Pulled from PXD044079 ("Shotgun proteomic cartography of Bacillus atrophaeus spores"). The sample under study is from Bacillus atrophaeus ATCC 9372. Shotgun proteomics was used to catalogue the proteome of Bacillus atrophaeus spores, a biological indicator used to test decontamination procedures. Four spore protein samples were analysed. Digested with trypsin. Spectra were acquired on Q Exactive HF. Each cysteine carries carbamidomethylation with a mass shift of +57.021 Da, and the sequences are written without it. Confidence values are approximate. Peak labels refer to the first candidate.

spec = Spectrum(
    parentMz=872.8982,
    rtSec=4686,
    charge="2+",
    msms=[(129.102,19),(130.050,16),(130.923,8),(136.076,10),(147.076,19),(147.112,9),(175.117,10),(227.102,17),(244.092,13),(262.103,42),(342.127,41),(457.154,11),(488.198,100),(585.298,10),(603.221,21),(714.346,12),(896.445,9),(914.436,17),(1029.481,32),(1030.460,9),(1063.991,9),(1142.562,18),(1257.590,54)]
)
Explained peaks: y1 +Q at 147.076, y2 +D at 262.103, y4 +PE at 488.198, y5 +D at 603.221, b5 at 585.298, b6 +E at 714.346, b9 +SLD at 1029.481, b10 +I at 1142.562, b11 +D at 1257.590, y1-NH3 at 130.050, y2-H2O at 244.092, b8-H2O at 896.445, internal-PE at 227.102, internal-DPE at 342.127, internal-DPED at 457.154
Interpretation: KNNEVESLDIDPEDQ - 99%
Mods: none
Formula: C71H113N19O32
Intensity explained: 82%
Backbone bonds with an ion: 7 of 14
Taxon: Bacillus atrophaeus
Residues whose order the peaks leave open: K1-V5, S7-D9, P12-E13